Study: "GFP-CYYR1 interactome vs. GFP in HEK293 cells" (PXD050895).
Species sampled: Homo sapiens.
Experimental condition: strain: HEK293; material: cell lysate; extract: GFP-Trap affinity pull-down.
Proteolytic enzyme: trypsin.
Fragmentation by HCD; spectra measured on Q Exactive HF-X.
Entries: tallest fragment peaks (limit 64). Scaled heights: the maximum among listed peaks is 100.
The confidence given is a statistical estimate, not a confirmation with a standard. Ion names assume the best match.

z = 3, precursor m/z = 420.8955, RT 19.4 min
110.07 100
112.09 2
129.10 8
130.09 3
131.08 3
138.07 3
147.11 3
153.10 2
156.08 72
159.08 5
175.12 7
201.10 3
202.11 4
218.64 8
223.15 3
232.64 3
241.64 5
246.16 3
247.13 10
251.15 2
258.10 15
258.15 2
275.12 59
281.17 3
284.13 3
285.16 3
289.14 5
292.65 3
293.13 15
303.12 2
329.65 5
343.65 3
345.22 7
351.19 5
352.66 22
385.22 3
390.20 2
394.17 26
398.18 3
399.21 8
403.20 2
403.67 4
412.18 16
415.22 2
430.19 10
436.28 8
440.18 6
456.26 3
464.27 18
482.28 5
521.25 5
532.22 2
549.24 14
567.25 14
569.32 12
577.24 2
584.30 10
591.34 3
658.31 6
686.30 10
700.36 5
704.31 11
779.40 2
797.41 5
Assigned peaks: 110.07: immonium H, 464.27: b4, 569.32: y5, 436.28: a4, 399.21: y7^2, 175.12: y1, 345.22: y3, 241.64: y4^2, 351.19: b3, 797.41: y7, 482.28: y4, 700.36: y6, 246.16: y2, 281.17: b5^2, 232.64: b4^2, 285.16: y5^2, 112.09: immonium R-NH3, 779.40: b7, 390.20: b7^2, 415.22: p-NH3^3
Best match: RHGIPMSHVAR (almost certain)
Mods: none
Chemical formula: C53H89N21O13S
Calculated mass: 1259.6669 Da
Share of listed intensity explained: 33%
Cleavages seen: 8 of 10
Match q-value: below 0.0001
Protein match: Low molecular weight phosphotyrosine protein phosphatase (ACP1, P24666)
Protein's organism: Homo sapiens